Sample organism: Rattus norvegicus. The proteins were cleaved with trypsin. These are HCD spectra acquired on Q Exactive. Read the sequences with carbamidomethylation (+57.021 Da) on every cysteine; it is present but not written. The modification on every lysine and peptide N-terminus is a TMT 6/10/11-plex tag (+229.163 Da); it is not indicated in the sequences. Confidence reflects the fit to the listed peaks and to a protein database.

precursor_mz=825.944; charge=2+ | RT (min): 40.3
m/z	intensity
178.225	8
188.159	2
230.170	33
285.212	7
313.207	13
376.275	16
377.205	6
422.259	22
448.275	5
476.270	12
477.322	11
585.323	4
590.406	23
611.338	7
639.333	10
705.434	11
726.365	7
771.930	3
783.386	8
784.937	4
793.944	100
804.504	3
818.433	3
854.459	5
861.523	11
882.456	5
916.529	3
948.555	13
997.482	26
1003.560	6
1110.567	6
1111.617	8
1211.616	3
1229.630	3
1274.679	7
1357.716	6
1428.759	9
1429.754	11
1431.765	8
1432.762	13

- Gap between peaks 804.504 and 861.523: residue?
  Delta = 57.019; match: glycine (G) (residue mass 57.021).

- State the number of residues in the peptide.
  A total of 10 residues.

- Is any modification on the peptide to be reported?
  Yep: oxidation on M1.

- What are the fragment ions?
  793.944 is precursor-CH4SO++, 230.170 is intact tag, 997.482 is b_7-CH4SO, 590.406 is y_3, 422.259 is y_6-H2O++, 376.275 is y_1, 948.555 is y_7, 476.270 is b_2-CH4SO, 861.523 is y_6, 705.434 is y_4, 477.322 is y_2, 639.333 is b_3-CH4SO, 1111.617 is y_8, 783.386 is b_5-CH4SO, 1274.679 is y_9, 726.365 is b_4-CH4SO, 377.205 is b_1, 1110.567 is b_8-CH4SO, 882.456 is b_6-CH4SO, 1211.616 is b_9-CH4SO, 804.504 is y_5

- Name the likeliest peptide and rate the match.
  M[Oxidation]YYSGVDLTK (very high)